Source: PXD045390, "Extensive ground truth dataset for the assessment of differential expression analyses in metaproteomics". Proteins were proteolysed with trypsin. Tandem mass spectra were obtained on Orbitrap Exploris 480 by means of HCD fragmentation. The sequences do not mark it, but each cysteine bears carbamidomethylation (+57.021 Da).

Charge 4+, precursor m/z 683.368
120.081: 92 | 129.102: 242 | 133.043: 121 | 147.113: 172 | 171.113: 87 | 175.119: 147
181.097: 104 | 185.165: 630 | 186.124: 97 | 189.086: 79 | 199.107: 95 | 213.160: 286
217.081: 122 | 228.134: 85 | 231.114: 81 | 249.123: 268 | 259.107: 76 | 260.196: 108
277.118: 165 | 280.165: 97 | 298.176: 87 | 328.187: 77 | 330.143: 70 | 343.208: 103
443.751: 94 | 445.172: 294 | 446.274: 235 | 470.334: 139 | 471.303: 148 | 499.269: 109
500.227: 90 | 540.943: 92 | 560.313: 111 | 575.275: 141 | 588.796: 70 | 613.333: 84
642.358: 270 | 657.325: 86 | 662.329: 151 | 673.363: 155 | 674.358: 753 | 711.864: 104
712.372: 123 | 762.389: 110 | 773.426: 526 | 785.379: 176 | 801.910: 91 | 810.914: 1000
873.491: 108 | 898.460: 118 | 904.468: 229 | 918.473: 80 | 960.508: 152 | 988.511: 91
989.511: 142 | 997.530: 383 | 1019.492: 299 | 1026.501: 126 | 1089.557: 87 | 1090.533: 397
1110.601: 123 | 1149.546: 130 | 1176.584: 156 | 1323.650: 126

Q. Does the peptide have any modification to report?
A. Negative.

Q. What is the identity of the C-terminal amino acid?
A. Arginine (R).

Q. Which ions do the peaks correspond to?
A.
y1	175.119
y3	343.208
y4	471.303
y6	673.363
y9	960.508
y10	1089.557
y11	1176.584
y11²⁺	588.796
y12	1323.650
y12²⁺	662.329
y13²⁺	711.864
y14²⁺	762.389
y15²⁺	810.914
y15³⁺	540.943
y18²⁺	988.511
b2	213.160
b3	328.187
b9	997.530
b9²⁺	499.269
y15-H2O²⁺	801.910
a2	185.165
int(AV)	171.113
int(PT-H2O)	181.097
int(ST)	189.086
int(PT)	199.107
int(SE)	217.081
int(PTV-H2O)	280.165
int(PTV)	298.176
imm. F	120.081
y13²⁺ 13C	712.372

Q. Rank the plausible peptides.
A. VIDAVKENQIPTVFSESTVSDKPAR
Posterior probability: 90%
Probable co-eluting peptide: EFADMVNNSALR, 2+, precursor 683.83. Ions: b2 277.118, y4 446.274, y5 560.313, y6 674.358, y7 773.426, y8 904.468, y9 1019.492, y10 1090.533